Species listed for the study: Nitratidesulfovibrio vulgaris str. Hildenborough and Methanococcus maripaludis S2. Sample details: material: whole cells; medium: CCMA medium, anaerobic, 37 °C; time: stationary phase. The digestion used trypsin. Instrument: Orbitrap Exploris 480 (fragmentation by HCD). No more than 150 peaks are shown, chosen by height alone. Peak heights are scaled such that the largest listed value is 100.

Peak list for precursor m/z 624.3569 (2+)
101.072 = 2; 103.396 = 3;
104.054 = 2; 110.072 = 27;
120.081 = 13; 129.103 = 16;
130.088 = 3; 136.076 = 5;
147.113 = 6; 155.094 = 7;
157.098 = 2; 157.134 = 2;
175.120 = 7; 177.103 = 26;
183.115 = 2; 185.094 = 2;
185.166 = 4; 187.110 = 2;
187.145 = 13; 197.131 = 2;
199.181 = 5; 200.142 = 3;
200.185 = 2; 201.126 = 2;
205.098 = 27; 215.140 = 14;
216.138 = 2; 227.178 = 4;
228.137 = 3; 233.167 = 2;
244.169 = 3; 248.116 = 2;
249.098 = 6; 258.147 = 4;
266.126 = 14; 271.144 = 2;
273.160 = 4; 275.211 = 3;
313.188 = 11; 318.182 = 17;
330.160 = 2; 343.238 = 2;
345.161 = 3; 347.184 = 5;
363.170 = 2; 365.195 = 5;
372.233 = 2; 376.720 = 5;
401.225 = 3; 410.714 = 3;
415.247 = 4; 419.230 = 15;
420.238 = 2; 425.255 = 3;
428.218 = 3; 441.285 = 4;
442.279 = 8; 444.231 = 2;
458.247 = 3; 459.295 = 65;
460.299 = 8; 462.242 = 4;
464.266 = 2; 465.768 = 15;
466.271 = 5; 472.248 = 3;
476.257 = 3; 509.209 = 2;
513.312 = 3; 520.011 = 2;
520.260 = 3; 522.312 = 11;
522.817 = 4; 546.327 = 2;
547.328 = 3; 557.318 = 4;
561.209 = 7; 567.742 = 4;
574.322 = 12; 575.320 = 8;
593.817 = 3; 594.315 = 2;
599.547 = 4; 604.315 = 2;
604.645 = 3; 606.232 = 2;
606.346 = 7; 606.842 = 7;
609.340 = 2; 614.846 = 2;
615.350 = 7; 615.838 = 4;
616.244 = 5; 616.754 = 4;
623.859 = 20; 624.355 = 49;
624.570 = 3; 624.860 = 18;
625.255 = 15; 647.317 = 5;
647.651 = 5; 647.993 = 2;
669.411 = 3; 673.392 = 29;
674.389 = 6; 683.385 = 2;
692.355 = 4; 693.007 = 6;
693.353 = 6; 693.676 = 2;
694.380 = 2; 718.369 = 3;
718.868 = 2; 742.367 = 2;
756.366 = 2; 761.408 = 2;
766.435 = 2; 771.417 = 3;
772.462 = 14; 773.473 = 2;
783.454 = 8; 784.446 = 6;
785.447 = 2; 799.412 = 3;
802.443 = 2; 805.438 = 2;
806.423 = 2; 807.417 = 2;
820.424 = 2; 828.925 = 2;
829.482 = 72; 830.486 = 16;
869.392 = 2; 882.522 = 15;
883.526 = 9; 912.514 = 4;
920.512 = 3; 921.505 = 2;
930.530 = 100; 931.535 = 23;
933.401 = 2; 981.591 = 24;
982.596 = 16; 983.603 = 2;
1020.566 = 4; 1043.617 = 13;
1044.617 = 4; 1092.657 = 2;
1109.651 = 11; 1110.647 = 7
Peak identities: {"120.08": "immonium F", "129.10": "y1-18", "130.09": "y1-17", "147.11": "y1", "157.10": "internal GV", "177.10": "a2", "185.09": "internal PS", "187.15": "internal IT-28", "197.13": "internal IT-18", "205.10": "b2", "215.14": "internal IT", "258.15": "internal TGV", "275.21": "y2", "313.19": "internal PSK", "318.18": "b3", "401.23": "b4-18", "415.25": "y8(2+)", "419.23": "b4", "420.24": "b4 iso1", "428.22": "internal DPSK", "441.29": "y4-18", "458.25": "b5-18", "459.30": "y4", "460.30": "y4 iso1", "465.77": "y9(2+)", "466.27": "y9(2+) iso1", "476.26": "b5", "522.31": "y10(2+)", "522.82": "y10(2+) iso1", "574.32": "y5", "615.35": "p-18(2+)", "615.84": "p-17(2+)", "624.36": "p(2+)", "624.86": "p(2+) iso1", "673.39": "y6", "674.39": "y6 iso1", "772.46": "y7", "829.48": "y8", "830.49": "y8 iso1", "912.51": "y9-18", "930.53": "y9", "931.54": "y9 iso1", "1043.62": "y10", "1044.62": "y10 iso1"}
Leading candidate: GFITGVVDPSKK
Certainty: near certain
Modifications: none | Theoretical neutral mass: 1246.6921 Da | Precursor mass error: +5.7 ppm | Cleavages seen: 9 of 11 | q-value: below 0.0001 | Protein's organism: Nitratidesulfovibrio vulgaris | Neutral mass: 1246.699 Da | Residues the ladder does not order: G1-F2, P9-S10